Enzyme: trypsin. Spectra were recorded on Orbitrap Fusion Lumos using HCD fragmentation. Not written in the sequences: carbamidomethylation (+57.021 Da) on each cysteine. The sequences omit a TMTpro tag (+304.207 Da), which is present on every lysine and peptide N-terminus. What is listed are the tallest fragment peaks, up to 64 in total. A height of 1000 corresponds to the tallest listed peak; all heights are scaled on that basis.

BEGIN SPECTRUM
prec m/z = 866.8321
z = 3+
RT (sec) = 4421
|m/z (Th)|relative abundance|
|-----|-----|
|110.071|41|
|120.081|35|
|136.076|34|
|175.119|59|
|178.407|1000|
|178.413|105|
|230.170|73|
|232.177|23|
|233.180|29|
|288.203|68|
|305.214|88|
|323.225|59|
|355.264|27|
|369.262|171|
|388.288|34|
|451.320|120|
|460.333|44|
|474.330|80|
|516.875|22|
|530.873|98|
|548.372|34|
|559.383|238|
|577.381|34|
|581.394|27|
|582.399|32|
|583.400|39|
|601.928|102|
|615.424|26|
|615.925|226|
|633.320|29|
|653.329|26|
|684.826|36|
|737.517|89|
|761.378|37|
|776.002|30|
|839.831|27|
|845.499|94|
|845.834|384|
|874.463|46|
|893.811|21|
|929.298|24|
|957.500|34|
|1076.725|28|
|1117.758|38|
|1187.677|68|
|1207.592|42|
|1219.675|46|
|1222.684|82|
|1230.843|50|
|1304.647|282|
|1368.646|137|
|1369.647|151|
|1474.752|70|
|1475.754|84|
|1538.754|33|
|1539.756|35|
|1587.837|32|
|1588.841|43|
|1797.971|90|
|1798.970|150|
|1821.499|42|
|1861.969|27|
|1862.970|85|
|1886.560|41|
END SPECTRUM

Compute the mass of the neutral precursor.
The value is 2597.474 Da, the product of (m/z − 1.00728) and 3.

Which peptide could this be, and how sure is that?
KPLLGLPSYM[Oxidation]LQSEELR, probability 0.99

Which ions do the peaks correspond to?
1304.647: y11-CH4SO | 559.383: b5++ | 615.925: b6++ | 369.262: b1++ | 1369.647: y11 M+1 | 1798.970: y16-CH4SO M+1 | 1368.646: y11 | 530.873: b4++ | 845.499: precursor-CH4SO+++ | 1797.971: y16-CH4SO | 737.517: b1 | 305.214: whole tag | 1475.754: y13-CH4SO M+1 | 474.330: b3++ | 1474.752: y13-CH4SO | 288.203: y2 | 175.119: y1 | 1230.843: b6 | 874.463: y7 | 1588.841: y14-CH4SO M+1 | 1207.592: y10-CH4SO | 1117.758: b5 | 761.378: y6 | 684.826: y11++ | 1539.756: y13 M+1 | 957.500: y8-CH4SO | 136.076: immonium Y | 1538.754: y13 | 1587.837: y14-CH4SO | 633.320: y5 | 1861.969: y16

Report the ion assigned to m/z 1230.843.
m/z 1230.843 represents b6, namely the first 6 residues (KPLLGL), charge 1+.

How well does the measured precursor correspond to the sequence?
From the calculated m/z, 866.8322, an error of -0.1 ppm follows.